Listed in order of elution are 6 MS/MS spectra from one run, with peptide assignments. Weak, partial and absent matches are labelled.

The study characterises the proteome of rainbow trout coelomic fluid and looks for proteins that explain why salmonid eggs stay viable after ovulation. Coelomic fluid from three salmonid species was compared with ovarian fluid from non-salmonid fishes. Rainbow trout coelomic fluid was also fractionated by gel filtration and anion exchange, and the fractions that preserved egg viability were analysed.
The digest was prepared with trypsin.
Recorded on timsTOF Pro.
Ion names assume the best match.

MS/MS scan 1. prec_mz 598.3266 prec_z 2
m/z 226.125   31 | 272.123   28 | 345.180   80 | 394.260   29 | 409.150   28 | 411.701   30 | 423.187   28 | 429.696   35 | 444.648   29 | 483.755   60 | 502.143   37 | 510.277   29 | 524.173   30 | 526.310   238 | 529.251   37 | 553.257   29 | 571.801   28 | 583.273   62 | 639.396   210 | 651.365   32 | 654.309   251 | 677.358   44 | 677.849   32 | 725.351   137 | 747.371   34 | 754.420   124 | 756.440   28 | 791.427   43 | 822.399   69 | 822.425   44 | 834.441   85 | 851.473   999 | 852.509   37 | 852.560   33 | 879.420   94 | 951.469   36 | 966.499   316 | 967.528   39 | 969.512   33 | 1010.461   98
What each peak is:
m/z 526.31: y4
m/z 639.40: y5
m/z 754.42: y6
m/z 851.47: y7
m/z 966.50: y8
m/z 483.76: y8^2+
m/z 345.18: b3
m/z 834.44: y7-17
m/z 677.36: internal-PDILHT
Plausible peptides:
1. TKDPDILHTR	secure, 99%
Modifications: none
Formula: C51H86N16O17
Observed mass: 1194.639 Da
Order not fixed by the main ion series: T1-K2, L7-R10

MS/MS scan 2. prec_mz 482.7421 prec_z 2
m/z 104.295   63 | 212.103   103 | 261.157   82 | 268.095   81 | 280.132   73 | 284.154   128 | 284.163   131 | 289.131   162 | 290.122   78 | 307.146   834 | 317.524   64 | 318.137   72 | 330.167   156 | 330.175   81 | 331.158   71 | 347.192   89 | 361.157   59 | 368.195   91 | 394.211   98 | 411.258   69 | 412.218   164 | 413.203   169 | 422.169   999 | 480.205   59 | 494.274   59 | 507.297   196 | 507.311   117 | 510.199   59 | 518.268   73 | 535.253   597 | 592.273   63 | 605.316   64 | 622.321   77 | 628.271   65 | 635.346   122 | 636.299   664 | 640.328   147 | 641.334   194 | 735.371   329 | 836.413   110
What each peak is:
m/z 307.15: y2
m/z 422.17: y3
m/z 535.25: y4
m/z 636.30: y5
m/z 735.37: y6
m/z 368.20: y6^2+
m/z 836.41: y7
m/z 289.13: y2-18
m/z 290.12: y2-17
m/z 212.10: b2-18
m/z 412.22: b4-18
m/z 413.20: b4-17
m/z 640.33: b6-18
m/z 330.17: internal-TID
Plausible peptides:
1. QTVTIDC[Carbamidomethyl]K	secure, 99%
Modifications: carbamidomethylation on C7
Formula: C39H69N11O15S
Observed mass: 963.470 Da
Order not fixed by the main ion series: C7-K8

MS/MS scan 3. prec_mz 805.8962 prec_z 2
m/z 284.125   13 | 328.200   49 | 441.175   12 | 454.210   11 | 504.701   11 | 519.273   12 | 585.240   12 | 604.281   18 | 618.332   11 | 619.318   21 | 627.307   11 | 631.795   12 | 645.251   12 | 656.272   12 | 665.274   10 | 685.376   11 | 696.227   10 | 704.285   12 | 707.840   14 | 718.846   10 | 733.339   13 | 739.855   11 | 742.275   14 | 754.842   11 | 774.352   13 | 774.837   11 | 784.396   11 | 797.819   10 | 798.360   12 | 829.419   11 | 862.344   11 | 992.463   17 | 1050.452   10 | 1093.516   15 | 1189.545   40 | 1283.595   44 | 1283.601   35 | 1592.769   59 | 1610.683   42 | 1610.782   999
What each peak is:
m/z 619.32: y5
m/z 1283.60: y11
m/z 328.20: b4
m/z 627.31: b7
m/z 829.42: b9
m/z 992.46: b10
m/z 1093.52: b11
m/z 604.28: b12^2+
m/z 733.34: y14-17^2+
m/z 1189.55: b12-18
m/z 1610.78: parent
Plausible peptides:
1. KGAAPDSTTYTNWAK	probable, 90%
Modifications: none
Formula: C71H107N19O24
Observed mass: 1609.778 Da
Order not fixed by the main ion series: K1-A4, P5-S7, W13-K15

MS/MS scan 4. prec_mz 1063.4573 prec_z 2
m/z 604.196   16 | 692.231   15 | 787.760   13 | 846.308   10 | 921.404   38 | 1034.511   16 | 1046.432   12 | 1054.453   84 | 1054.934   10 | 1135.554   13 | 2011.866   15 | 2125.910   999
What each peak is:
m/z 921.40: y8
m/z 1034.51: y9
m/z 1135.55: y10
m/z 604.20: b6
m/z 846.31: b9-17
m/z 1054.45: parent-18^2+
m/z 1054.93: parent-17^2+
m/z 2125.91: parent
Plausible peptides:
1. MGDDANSATQTLSEC[Carbamidomethyl]EAGLR	uncertain, 60%
Observed mass: 2124.900 Da

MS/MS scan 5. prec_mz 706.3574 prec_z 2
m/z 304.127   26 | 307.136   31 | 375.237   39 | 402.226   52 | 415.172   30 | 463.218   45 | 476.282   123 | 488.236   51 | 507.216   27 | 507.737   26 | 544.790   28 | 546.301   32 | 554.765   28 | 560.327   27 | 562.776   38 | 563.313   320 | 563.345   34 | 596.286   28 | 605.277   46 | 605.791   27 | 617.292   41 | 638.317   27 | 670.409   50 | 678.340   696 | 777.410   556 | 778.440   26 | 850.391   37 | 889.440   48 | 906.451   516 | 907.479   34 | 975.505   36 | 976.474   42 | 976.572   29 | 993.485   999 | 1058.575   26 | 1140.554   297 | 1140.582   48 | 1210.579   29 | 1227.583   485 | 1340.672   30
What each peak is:
m/z 375.24: y3
m/z 476.28: y4
m/z 563.31: y5
m/z 678.34: y6
m/z 777.41: y7
m/z 906.45: y8
m/z 993.49: y9
m/z 1140.55: y10
m/z 1227.58: y11
m/z 1340.67: y12
m/z 488.24: y9-18^2+
m/z 617.29: b6-18
m/z 463.22: internal-FSEV
Plausible peptides:
1. ALSFSEVDSTSLR	secure, 99%
Modifications: none
Formula: C60H98N16O23
Observed mass: 1410.700 Da
Order not fixed by the main ion series: S11-R13

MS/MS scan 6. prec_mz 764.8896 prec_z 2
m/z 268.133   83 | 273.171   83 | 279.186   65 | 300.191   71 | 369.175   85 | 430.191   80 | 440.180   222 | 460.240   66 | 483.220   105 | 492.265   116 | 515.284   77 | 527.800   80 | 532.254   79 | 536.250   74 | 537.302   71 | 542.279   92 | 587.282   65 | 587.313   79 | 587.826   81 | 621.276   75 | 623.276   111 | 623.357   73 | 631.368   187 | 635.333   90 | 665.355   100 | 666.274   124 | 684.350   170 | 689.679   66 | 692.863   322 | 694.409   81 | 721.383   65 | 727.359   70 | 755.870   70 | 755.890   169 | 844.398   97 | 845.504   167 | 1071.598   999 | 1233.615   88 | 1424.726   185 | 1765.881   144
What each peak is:
m/z 631.37: y5
m/z 845.50: y7
m/z 1071.60: y9
m/z 692.86: y12^2+
m/z 721.38: y13^2+
m/z 635.33: y11-18^2+
m/z 684.35: y12-17^2+
m/z 1424.73: y13-17
m/z 440.18: b5-18
m/z 666.27: b7-18
m/z 755.89: parent-18^2+
Plausible peptides:
1. SGPDTPETIELEIK	probable, 90%
Modifications: none
Formula: C66H109N15O26
Observed mass: 1527.765 Da
Order not fixed by the main ion series: P3-T5, P6-E7, T8-I9, E10-K14